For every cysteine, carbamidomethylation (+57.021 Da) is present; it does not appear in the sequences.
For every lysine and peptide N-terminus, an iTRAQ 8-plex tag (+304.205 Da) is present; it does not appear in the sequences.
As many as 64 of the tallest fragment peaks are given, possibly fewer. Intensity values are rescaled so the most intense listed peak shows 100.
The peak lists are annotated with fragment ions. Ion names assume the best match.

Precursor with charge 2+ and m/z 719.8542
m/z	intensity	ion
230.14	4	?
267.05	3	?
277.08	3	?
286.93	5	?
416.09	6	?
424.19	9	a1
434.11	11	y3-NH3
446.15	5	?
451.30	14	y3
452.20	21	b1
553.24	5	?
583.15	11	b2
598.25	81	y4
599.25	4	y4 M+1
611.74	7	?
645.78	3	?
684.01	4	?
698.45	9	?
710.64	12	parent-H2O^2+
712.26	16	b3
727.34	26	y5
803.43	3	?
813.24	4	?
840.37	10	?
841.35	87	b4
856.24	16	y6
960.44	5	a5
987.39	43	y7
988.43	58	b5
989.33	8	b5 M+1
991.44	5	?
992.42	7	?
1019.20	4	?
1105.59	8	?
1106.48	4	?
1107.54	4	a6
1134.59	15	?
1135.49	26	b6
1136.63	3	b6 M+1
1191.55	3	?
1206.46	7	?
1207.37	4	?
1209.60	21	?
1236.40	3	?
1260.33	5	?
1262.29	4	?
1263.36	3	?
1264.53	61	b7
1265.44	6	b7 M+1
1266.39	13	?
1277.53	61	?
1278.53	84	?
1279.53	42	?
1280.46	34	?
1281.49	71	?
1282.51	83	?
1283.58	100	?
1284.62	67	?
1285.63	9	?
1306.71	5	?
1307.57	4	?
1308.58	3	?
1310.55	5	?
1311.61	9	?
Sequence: FMEEFFER [0.99]
Elemental formula: C60[13C]7H95N14[15N]O18S
Backbone bonds with an ion: 7 of 7
Source protein: Phenylalanine--tRNA ligase alpha subunit (FRS2, P15625)
Precursor neutral mass: 1437.694 Da
Order not fixed by the main ion series: none

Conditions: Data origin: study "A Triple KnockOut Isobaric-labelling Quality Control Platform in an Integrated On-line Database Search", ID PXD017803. Species: Saccharomyces cerevisiae. The peptides come from proteins digested with trypsin. Fragmentation: CID. Fragments were measured at unit resolution, so match them within 0.5 m/z.